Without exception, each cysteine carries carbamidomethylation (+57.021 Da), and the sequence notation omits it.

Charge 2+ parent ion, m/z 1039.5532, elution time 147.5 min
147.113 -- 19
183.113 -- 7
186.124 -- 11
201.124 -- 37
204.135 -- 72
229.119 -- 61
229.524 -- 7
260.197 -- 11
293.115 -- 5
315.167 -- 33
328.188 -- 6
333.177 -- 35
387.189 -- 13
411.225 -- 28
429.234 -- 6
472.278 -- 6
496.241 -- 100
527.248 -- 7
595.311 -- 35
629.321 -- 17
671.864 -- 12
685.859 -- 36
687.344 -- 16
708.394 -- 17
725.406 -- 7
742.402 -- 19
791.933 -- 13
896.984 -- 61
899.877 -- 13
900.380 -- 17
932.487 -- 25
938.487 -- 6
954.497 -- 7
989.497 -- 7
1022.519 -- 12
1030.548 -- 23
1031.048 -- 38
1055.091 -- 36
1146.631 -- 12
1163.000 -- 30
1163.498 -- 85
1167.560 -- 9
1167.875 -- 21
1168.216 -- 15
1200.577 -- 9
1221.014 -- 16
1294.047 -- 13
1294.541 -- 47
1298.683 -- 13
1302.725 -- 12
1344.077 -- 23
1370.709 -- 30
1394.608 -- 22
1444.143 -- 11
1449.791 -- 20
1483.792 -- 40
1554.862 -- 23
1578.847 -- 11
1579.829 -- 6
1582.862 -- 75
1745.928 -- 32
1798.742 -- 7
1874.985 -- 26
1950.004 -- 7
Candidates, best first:
- IGDTIEFRGPNGLLVYQ(deam)GK (very high, 99%)
Mods: deamidation on Q17
Molecular formula: C94H148N24O29
Calculated monoisotopic mass: 2077.0844 Da
Precursor mass error: +3.6 ppm
Intensity explained: 58%
Bonds covered: 14 of 18
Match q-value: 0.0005
From protein: NADH-cytochrome b5 reductase 3 (Cyb5r3, Q9DCN2)
Location: 136-154
Neutral mass: 2077.092 Da
Residues the ladder does not order: I1-G2, P10-L13
Peak identities:
496.241 → y4
1582.862 → b15
204.135 → y2
896.984 → y16^2
1483.792 → b14
1031.048 → precursor-NH3^2
685.859 → b13^2
595.311 → y5
333.177 → y3
315.167 → y3-H2O
1745.928 → b16
1370.709 → b13
1874.985 → b17
932.487 → b8
1554.862 → a15
1030.548 → precursor-H2O^2
1449.791 → y13
147.113 → y1
742.402 → b14^2
629.321 → b6
708.394 → y6
791.933 → b15^2
387.189 → b4
1146.631 → y11
1302.725 → y12
1578.847 → y14
186.124 → y2-H2O
725.406 → y13^2
989.497 → b9
954.497 → y17^2
293.115 → internal YQ(deam)

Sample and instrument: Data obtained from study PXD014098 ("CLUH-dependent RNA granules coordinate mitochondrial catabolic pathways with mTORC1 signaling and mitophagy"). The sample analysed here came from Mus musculus. Recorded for this sample: material: primary hepatocytes; genotype: liver-specific Cluh knockout. Proteolysis was carried out with trypsin. Run on Q Exactive, fragmented with HCD.